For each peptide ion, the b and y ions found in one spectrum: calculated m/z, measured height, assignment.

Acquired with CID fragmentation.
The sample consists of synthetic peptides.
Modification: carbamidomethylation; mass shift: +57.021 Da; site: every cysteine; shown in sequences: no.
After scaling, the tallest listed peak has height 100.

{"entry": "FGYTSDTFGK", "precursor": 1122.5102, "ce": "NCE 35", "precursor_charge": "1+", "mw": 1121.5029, "peaks": [[918.420, 100, "y8+"], [755.357, 96, "y7+"], [452.250, 95, "y4+"], [919.383, 76, "b8+"], [654.309, 63, "y6+"], [772.315, 51, "b7+"], [976.405, 37, "b9+"], [567.277, 35, "y5+"], [975.442, 35, "y9+"], [671.267, 20, "b6+"], [351.203, 16, "y3+"], [469.208, 11, "b4+"], [556.240, 11, "b5+"], [368.160, 4, "b3+"]]}

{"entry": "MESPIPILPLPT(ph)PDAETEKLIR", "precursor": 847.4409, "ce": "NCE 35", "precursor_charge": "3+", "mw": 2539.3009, "peaks": [[992.032, 100, "y17++"], [830.421, 65, "y14++"], [1097.100, 54, "y19++"], [943.505, 52, "y16++"], [886.963, 48, "y15++"], [1140.616, 38, "y20++"], [781.895, 32, "y13++"], [725.353, 27, "y12++"], [558.259, 25, "b5+"], [768.396, 23, "b7+"], [888.515, 17, "y7+"], [1048.574, 17, "y18++"], [586.320, 16, "y10++"], [676.826, 15, "y11++"], [881.480, 14, "b8+"], [759.472, 10, "y6+"], [348.122, 9, "b3+"], [480.280, 9, "y8++"], [1091.617, 9, "b10+"], [1171.632, 9, "y10+"], [959.552, 8, "y8+"], [655.312, 6, "b6+"], [261.090, 5, "b2+"], [529.382, 5, "y4+"], [1449.698, 5, "y12+"], [445.175, 4, "b4+"], [978.533, 4, "b9+"], [1352.646, 4, "y11+"], [658.425, 3, "y5+"], [1070.518, 3, "b19++"], [1127.060, 3, "b20++"], [1188.670, 3, "b11+"], [288.203, 2, "y2+"], [329.716, 2, "y5++"], [401.287, 2, "y3+"], [537.793, 2, "y9++"], [1074.579, 2, "y9+"], [1183.602, 2, "b21++"], [380.240, 1, "y6++"], [1466.736, 1, "b13+"], [1659.835, 1, "y14+"]]}

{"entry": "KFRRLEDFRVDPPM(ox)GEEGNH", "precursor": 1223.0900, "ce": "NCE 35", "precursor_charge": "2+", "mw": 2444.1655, "peaks": [[1462.791, 100, "b11+"], [983.389, 96, "y9+"], [945.526, 9, "b7+"], [1500.654, 7, "y13+"], [902.470, 6, "b14++"], [1145.555, 5, "b19++"], [830.500, 4, "b6+"], [1615.681, 3, "y14+"], [701.457, 2, "b5+"], [995.502, 2, "b16++"], [1060.023, 2, "b17++"], [789.283, 1, "y7+"], [1159.043, 1, "y19++"]]}

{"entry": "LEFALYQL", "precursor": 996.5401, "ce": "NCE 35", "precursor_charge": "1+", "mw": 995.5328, "peaks": [[737.387, 100, "b6+"], [865.445, 98, "b7+"], [574.324, 25, "b5+"], [754.413, 18, "y6+"], [461.239, 9, "b4+"], [423.224, 4, "y3+"], [536.308, 4, "y4+"], [883.456, 4, "y7+"], [607.345, 3, "y5+"], [390.202, 2, "b3+"]]}

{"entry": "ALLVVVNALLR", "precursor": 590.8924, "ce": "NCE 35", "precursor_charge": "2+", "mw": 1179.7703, "peaks": [[784.504, 100, "y7+"], [685.436, 82, "y6+"], [496.349, 66, "b5+"], [288.203, 64, "y2+"], [893.582, 64, "b9+"], [397.281, 55, "b4+"], [883.572, 41, "y8+"], [1006.666, 41, "b10+"], [498.832, 38, "y9++"], [298.213, 32, "b3+"], [555.374, 32, "y10++"], [401.287, 29, "y3+"], [586.367, 23, "y5+"], [442.290, 21, "y8++"], [472.324, 20, "y4+"], [996.656, 18, "y9+"], [175.119, 16, "y1+"], [780.498, 16, "b8+"], [709.461, 14, "b7+"], [185.128, 12, "b2+"], [343.221, 11, "y6++"], [392.756, 5, "y7++"]]}

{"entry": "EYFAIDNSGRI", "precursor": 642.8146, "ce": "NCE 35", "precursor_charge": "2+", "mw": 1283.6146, "peaks": [[577.267, 100, "b10++"], [624.303, 100, "b5+"], [511.219, 84, "b4+"], [578.293, 69, "y10++"], [774.410, 63, "y7+"], [496.762, 60, "y9++"], [845.448, 53, "y8+"], [992.516, 47, "y9+"], [546.299, 16, "y5+"], [423.227, 15, "y8++"], [293.113, 13, "b2+"], [440.182, 13, "b3+"], [1153.527, 13, "b10+"], [288.203, 5, "y2+"], [432.257, 3, "y4+"], [661.326, 3, "y6+"], [940.405, 3, "b8+"]]}

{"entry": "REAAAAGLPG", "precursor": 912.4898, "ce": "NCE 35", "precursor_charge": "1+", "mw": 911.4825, "peaks": [[740.405, 100, "b8+"], [627.321, 58, "b7+"], [837.458, 44, "b9+"], [499.262, 19, "b5+"], [428.225, 11, "b4+"], [570.299, 11, "b6+"], [286.151, 6, "b2+"], [556.309, 4, "y7+"], [485.272, 3, "y6+"], [357.188, 2, "b3+"], [756.389, 2, "y9+"]]}

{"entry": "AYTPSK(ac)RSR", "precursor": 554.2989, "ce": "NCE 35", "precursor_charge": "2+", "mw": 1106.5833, "peaks": [[386.725, 100, "y6++"], [437.249, 59, "y7++"], [772.442, 55, "y6+"], [235.108, 50, "b2+"], [336.155, 45, "b3+"], [518.780, 45, "y8++"], [933.479, 26, "b8+"], [433.208, 19, "b4+"], [175.119, 18, "y1+"], [873.490, 18, "y7+"], [520.240, 16, "b5+"], [846.447, 16, "b7+"], [262.151, 15, "y2+"], [675.390, 12, "y5+"], [418.252, 11, "y3+"], [467.243, 11, "b8++"], [690.346, 7, "b6+"], [345.676, 6, "b6++"], [423.727, 6, "b7++"], [588.358, 6, "y4+"], [294.682, 5, "y4++"], [338.198, 3, "y5++"]]}